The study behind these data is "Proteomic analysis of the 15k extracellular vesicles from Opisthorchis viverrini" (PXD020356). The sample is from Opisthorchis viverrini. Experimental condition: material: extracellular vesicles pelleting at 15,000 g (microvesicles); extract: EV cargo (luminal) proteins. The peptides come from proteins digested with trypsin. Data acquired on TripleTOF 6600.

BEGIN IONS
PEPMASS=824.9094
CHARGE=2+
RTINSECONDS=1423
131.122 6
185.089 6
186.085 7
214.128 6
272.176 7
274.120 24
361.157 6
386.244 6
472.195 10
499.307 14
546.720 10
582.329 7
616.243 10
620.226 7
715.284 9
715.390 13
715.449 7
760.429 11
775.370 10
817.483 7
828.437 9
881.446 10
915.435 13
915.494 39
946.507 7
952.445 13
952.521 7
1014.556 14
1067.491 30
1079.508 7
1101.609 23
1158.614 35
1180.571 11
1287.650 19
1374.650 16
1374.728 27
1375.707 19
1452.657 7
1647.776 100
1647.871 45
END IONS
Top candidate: LC(+57.02)SEGSVSLSEINPR at M+1
How sure: very likely
Modified residues: carbamidomethylation on C2 | Elemental formula: C67H114N20O26S | Share of listed intensity explained: 36% | Measured neutral mass: 1647.804 Da (M+1 peak) | Residues whose order the peaks leave open: L1-C2, S8-L9, S10-E11, I12-N13, P14-R15
Annotated peaks:
| m/z | ion |
|---|---|
| 915.494 | y8 |
| 1158.614 | y11 |
| 274.120 | b2 |
| 1101.609 | y10 |
| 1287.650 | y12 |
| 499.307 | y4 |
| 1014.556 | y9 |
| 715.390 | y6 |
| 915.435 | b9-18 |
| 616.243 | b6-18 |
| 472.195 | b4-18 |
| 272.176 | y2 |
| 361.157 | b3 |